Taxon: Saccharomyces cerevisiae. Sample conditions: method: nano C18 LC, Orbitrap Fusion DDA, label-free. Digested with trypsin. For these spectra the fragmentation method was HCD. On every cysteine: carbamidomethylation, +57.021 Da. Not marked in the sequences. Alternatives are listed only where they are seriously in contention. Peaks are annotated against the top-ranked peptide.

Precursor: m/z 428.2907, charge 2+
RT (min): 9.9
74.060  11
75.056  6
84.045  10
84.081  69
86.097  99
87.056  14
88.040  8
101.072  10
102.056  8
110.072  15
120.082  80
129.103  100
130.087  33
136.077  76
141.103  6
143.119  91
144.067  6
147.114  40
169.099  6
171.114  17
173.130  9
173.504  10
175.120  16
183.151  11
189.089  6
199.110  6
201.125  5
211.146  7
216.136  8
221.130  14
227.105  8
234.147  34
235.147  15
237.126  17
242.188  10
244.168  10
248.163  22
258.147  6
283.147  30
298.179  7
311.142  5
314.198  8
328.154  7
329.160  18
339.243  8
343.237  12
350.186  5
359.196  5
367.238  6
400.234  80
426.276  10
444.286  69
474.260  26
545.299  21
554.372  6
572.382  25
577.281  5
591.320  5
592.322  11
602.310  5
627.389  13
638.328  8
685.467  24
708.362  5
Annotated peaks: 84.08 is imm(K-NH3) | 86.10 is imm(L/I) | 129.10 is y1-H2O+ | 130.09 is y1-NH3+ | 147.11 is y1+ | 216.14 is y2-H2O+ | 234.15 is y2+ | 242.19 is b2+ | 298.18 is PLS internal | 426.28 is y4-H2O+ | 444.29 is y4+
What it could be: {"KLGIPLSK": 0.65, "GLIKSPIK": 0.15}
Different peptides fit this precursor.